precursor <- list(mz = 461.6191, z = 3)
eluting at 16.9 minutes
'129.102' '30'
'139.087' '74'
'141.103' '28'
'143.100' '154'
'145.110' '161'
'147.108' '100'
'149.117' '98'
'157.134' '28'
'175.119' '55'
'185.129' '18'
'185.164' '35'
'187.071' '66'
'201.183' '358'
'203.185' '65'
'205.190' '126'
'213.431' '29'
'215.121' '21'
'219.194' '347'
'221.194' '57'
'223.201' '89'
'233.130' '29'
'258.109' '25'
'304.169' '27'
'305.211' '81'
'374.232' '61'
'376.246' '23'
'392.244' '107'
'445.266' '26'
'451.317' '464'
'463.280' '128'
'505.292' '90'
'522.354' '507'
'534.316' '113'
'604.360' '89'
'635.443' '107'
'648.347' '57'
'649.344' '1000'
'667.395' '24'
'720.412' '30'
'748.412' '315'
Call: (+304.21)-SAADVIAK(+304.21)
Probability correct: 0.99
Modified residues: an iTRAQ 8-plex tag on the N-terminus and an iTRAQ 8-plex tag on K8 | Mass error: -2.6 ppm | Matched intensity: 57% | Cleavages seen: 7 of 7 | Protein match: Dihydropyrimidinase like 4 (A0A3Q1FNV8) | Position in protein: 259-266 | Protein's organism: Acanthochromis polyacanthus | Neutral mass: 1381.835 Da | Order not fixed by the main ion series: none
Matched peaks: y1 at 451.317; y2 at 522.354; y3 at 635.443; b1 at 392.244; b2 at 463.280; b3 at 534.316; b4 at 649.344; b5 at 748.412; b2-H2O at 445.266; int. IA-CO at 157.134; int. IA at 185.129; int. AD at 187.071; int. AAD at 258.109; whole tag at 305.211

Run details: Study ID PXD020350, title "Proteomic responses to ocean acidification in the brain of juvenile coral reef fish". The material is from Acanthochromis polyacanthus. Experimental condition: material: whole brain; time: juvenile, 5 weeks old; extract: protein, tryptic peptides, SCX fractionated; mixed channels: control and elevated CO2 (short-term, long-term, inter-generational) for sensitive and tolerant parental phenotypes. Proteolysis: trypsin. Mass spectrometer used: Q Exactive HF.